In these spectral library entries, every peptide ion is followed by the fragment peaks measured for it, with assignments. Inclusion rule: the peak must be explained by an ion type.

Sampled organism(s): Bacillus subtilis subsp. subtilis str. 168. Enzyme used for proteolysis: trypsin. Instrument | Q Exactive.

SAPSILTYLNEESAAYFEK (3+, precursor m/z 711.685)
102.056 30 imm E
120.081 24 imm F
129.103 16 y1-H2O
130.087 12 y1-NH3
131.082 73 a2
136.076 100 imm Y
147.113 28 y1
159.077 35 b2
167.082 19 internal-PS-H2O
185.092 26 internal-PS
199.181 14 internal-IL-CO
216.098 9 internal-NE-CO
226.082 12 internal-NE-H2O
227.175 11 internal-IL
228.135 13 a3
237.124 16 internal-TY-CO
244.093 28 internal-NE
258.146 18 y2-H2O
265.119 15 internal-TY
276.155 37 y2
280.166 35 internal-PSI-H2O
298.176 35 internal-PSI
325.151 12 b4-H2O
411.261 23 internal-PSIL
423.226 53 y3
438.235 20 b5-H2O
512.310 15 internal-PSILT
586.290 49 y4
652.372 10 b7-H2O
657.335 59 y5
675.374 22 internal-PSILTY
728.363 38 y6
815.388 42 y7
1073.480 29 y9
1187.527 35 y10
1300.603 13 y11
Reliability: 0.99

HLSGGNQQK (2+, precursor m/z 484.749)
101.071 7 imm Q
110.072 100 imm H
129.103 40 y1-H2O
130.086 8 y1-NH3
147.113 16 y1
223.156 50 a2
251.151 52 b2
258.146 7 y2-NH3
275.171 4 y2
631.316 3 y6
694.328 2 b7
701.326 4 y7-NH3
718.349 27 y7
831.428 7 y8
Reliability: 0.99

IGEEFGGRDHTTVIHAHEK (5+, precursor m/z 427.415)
102.055 42 imm E
110.072 89 imm H
120.081 49 imm F
129.103 24 y1-H2O
130.087 23 y1-NH3
147.113 27 y1
171.113 12 b2
258.146 16 y2-H2O
276.158 17 y2
316.114 12 internal-GEE
413.214 25 y3
484.253 19 y4
621.311 29 y5
734.394 20 y6
1539.779 30 y14-H2O
1557.787 60 y14
1686.838 25 y15-H2O
1704.868 53 y15
1815.881 100 y16-H2O
1833.896 34 y16
1944.936 25 y17-H2O
Reliability: 0.99